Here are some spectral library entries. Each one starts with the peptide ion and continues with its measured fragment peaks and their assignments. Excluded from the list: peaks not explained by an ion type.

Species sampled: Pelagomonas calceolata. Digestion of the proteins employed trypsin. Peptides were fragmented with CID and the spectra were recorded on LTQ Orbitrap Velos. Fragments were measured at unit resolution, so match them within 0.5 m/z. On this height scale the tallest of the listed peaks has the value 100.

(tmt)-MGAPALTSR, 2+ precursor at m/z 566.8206
959.68,7 b8 13C
958.62,19 b8
940.64,9 b8-H2O
872.58,11 b7 13C
871.55,28 b7
773.49,33 y8 13C
772.51,83 y8
771.52,24 b6 13C
770.57,62 b6
742.55,11 a6
716.65,6 y7 13C
715.46,10 y7
658.38,27 b5 13C
657.42,76 b5
645.52,28 y6 13C
644.47,65 y6
490.32,20 b3 13C
489.34,100 b3
461.34,26 a3
459.44,7 y4-NH3
419.21,7 b2 13C
418.26,34 b2
362.13,7 b1 13C
361.26,34 b1
346.28,15 y3-NH3
333.25,26 a1
175.07,14 y1
Reliability: 99%

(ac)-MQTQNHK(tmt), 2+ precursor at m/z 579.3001
857.60,8 y5 13C
856.63,17 y5
839.52,7 y5-NH3
783.36,12 b6 13C
782.44,20 b6
756.53,11 y4 13C
755.50,22 y4
754.39,9 a6
739.60,12 y4-NH3 13C
738.46,27 y4-NH3
628.40,26 y3 13C
627.44,83 y3
610.40,17 y3-NH3
609.48,7 y3-H2O
531.41,8 b4
514.41,28 y2 13C
513.38,100 y2
492.78,14 y6++
428.97,51 y5++
403.19,22 b3
385.18,18 b3-H2O
378.47,9 y4++
377.21,12 y1 13C
376.27,93 y1
375.21,7 a3
302.10,24 b2
Reliability: 99%

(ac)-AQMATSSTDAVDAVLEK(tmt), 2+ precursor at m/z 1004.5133
1633.66,7 b16 13C
1632.73,14 b16
1504.71,17 b15 13C
1503.81,26 b15
1391.62,42 b14 13C
1390.59,51 b14
1377.78,9 y11 13C
1376.78,9 y11
1292.63,8 b13 13C
1291.58,16 b13
1289.69,12 y10
1189.73,11 y9 13C
1188.73,18 y9
1106.49,24 b11 13C
1105.50,44 b11
1073.60,22 y8
904.61,26 y6 13C
903.53,71 y6
802.38,19 b8-H2O
789.42,11 y5 13C
788.48,19 y5
717.51,19 y4
701.37,7 b7-H2O
619.53,26 y3 13C
618.36,100 y3
614.25,20 b6-H2O
545.22,9 b5
505.23,35 y2
444.13,15 b4
376.23,29 y1
Reliability: 90%